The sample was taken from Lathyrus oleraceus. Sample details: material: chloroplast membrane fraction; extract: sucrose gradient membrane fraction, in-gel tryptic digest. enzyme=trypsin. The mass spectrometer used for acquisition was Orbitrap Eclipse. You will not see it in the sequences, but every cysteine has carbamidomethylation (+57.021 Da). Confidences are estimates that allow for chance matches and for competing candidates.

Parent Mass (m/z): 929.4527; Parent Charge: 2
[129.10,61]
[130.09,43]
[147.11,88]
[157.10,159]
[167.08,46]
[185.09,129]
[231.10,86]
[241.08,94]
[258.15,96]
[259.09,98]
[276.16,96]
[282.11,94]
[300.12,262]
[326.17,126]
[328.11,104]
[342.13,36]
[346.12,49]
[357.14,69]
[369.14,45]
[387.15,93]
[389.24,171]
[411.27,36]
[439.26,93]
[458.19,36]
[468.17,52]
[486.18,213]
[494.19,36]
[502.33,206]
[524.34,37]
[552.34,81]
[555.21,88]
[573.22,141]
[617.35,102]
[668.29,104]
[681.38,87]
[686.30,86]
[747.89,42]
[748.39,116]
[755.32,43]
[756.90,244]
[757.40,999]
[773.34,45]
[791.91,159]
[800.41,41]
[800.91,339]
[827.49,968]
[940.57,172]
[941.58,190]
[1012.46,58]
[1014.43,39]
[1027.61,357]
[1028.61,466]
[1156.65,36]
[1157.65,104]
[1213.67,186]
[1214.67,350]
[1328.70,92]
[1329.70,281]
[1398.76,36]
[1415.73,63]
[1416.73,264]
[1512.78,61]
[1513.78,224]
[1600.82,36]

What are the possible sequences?
EESPSDGESLPLDLLEK (very high)

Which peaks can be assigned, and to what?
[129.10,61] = y1-H2O
[130.09,43] = y1-NH3
[147.11,88] = y1
[157.10,159] = ?
[167.08,46] = ?
[185.09,129] = ?
[231.10,86] = a2
[241.08,94] = b2-H2O
[258.15,96] = y2-H2O
[259.09,98] = b2
[276.16,96] = y2
[282.11,94] = int. PSD-H2O
[300.12,262] = int. PSD
[326.17,126] = int. PLD
[328.11,104] = b3-H2O
[342.13,36] = ?
[346.12,49] = b3
[357.14,69] = int. PSDG
[369.14,45] = ?
[387.15,93] = int. SPSD
[389.24,171] = y3
[411.27,36] = ?
[439.26,93] = int. LPLD
[458.19,36] = ?
[468.17,52] = ?
[486.18,213] = int. PSDGE
[494.19,36] = ?
[502.33,206] = y4
[524.34,37] = ?
[552.34,81] = int. PLDLL
[555.21,88] = ?
[573.22,141] = int. PSDGES
[617.35,102] = y5
[668.29,104] = ?
[681.38,87] = int. PLDLLE
[686.30,86] = ?
[747.89,42] = y14-H2O(2+)
[748.39,116] = ?
[755.32,43] = ?
[756.90,244] = y14(2+)
[757.40,999] = ?
[773.34,45] = ?
[791.91,159] = ?
[800.41,41] = y15(2+)
[800.91,339] = ?
[827.49,968] = y7
[940.57,172] = y8
[941.58,190] = y8+i
[1012.46,58] = ?
[1014.43,39] = ?
[1027.61,357] = y9
[1028.61,466] = ?
[1156.65,36] = y10
[1157.65,104] = ?
[1213.67,186] = y11
[1214.67,350] = ?
[1328.70,92] = y12
[1329.70,281] = ?
[1398.76,36] = ?
[1415.73,63] = y13
[1416.73,264] = ?
[1512.78,61] = y14
[1513.78,224] = ?
[1600.82,36] = ?